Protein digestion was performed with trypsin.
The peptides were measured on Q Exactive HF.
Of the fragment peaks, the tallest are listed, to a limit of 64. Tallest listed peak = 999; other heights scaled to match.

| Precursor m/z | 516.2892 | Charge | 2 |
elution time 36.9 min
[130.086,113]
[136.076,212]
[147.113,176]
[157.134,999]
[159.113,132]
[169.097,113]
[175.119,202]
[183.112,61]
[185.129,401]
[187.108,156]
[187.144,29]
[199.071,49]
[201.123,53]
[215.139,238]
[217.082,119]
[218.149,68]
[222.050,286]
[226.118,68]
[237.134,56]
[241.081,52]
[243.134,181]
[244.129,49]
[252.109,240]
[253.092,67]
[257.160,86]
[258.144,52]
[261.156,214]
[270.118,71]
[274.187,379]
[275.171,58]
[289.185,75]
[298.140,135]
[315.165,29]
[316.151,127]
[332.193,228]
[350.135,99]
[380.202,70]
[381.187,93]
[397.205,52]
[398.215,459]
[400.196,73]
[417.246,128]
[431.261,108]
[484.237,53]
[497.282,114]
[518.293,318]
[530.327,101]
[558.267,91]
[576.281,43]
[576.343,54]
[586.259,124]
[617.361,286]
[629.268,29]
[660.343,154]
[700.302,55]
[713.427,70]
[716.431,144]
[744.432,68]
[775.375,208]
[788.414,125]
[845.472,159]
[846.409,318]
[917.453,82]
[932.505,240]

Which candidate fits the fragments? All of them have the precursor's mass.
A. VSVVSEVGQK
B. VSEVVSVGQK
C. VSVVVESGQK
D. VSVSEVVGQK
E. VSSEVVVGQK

The answer is B, VSEVVSVGQK.

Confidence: very strong, 99%
Fragment annotation:
* 130.086 = y1-17
* 147.113 = y1
* 159.113 = a2
* 169.097 = b2-18
* 187.108 = b2
* 226.118 = int(SVG-18)
* 244.129 = int(SVG)
* 257.160 = y2-18
* 258.144 = y2-17
* 275.171 = y2
* 298.140 = b3-18
* 315.165 = y3-17
* 316.151 = b3
* 332.193 = y3
* 397.205 = b4-18
* 431.261 = y4
* 518.293 = y5
* 617.361 = y6
* 716.431 = y7
* 845.472 = y8
* 932.505 = y9
Another precursor seems to contribute: ALADYVHNK, charge 2, m/z 515.77; its peaks: b2 185.129, y2 261.156, y3 398.215, y4 497.282, y5 660.343, y6 775.375, y7 846.409